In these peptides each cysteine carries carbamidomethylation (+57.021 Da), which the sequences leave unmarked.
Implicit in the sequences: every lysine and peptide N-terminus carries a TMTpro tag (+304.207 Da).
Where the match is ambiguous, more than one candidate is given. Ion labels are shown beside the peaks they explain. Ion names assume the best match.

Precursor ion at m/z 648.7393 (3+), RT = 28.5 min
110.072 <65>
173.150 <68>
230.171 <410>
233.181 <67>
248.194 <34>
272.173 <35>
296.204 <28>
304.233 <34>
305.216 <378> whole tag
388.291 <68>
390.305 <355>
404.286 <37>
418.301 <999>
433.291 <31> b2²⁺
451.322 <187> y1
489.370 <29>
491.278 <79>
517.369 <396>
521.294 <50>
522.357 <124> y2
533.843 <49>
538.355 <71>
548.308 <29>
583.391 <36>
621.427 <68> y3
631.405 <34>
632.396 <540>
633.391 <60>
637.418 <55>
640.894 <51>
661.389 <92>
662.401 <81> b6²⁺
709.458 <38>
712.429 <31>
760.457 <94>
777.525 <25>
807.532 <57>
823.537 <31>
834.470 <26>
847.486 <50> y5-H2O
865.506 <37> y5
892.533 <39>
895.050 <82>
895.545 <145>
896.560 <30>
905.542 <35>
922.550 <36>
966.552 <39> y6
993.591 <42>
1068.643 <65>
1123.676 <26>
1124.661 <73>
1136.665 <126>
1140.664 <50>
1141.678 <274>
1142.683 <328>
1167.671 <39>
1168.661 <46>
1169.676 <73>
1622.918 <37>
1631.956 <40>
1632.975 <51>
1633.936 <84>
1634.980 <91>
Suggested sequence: KQLTEDVAK
Confidence: fairly confident
Modified residues: only the fixed ones; Mass error: +4.5 ppm; Share of listed intensity explained: 14%; Backbone bonds with an ion: 6 of 8; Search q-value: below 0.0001; Protein's organism: Mus musculus; Precursor neutral mass: 1943.196 Da; Stretches of unproven order: K1-Q2, E5-D6

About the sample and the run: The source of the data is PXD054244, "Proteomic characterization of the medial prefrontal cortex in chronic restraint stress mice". Species sampled: Mus musculus. Experimental condition: material: medial prefrontal cortex. Digestion of the proteins employed trypsin. Measurements were performed with Orbitrap Fusion Lumos as the instrument.